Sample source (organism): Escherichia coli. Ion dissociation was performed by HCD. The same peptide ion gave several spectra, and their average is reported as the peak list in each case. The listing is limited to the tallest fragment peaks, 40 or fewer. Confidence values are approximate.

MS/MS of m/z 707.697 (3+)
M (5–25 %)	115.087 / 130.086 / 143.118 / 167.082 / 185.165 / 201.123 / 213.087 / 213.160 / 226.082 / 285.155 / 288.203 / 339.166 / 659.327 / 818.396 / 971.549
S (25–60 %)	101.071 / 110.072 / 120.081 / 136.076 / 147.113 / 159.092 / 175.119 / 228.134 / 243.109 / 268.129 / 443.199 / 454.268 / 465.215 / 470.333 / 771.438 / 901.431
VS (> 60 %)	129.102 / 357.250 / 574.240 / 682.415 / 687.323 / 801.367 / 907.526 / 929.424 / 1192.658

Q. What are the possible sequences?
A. RNGDMLNQPSTPQPDIPLK (99%)

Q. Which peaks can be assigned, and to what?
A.
101.071 → imm(Q)
129.102 → y1-H2O+
130.086 → y1-NH3+
147.113 → y1+
213.087 → int PD
228.134 → int LN
243.109 → int NQ
357.250 → y3+
443.199 → b4+
454.268 → y8++
465.215 → b8++
470.333 → y4+
574.240 → b5+
659.327 → a6+
682.415 → y6+
687.323 → b6+
801.367 → b7+
901.431 → a8+
907.526 → y8+
929.424 → b8+
1192.658 → y11+

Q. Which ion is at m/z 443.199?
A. Peak at m/z 443.199, assigned b4+: the first 4 residues (RNGD), charge 1+.

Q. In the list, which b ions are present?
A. b4, b5, b6, b7 and b8.

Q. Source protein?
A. Uncharacterized protein YhhA (yhhA, P0ADX7), residues 124 to 142.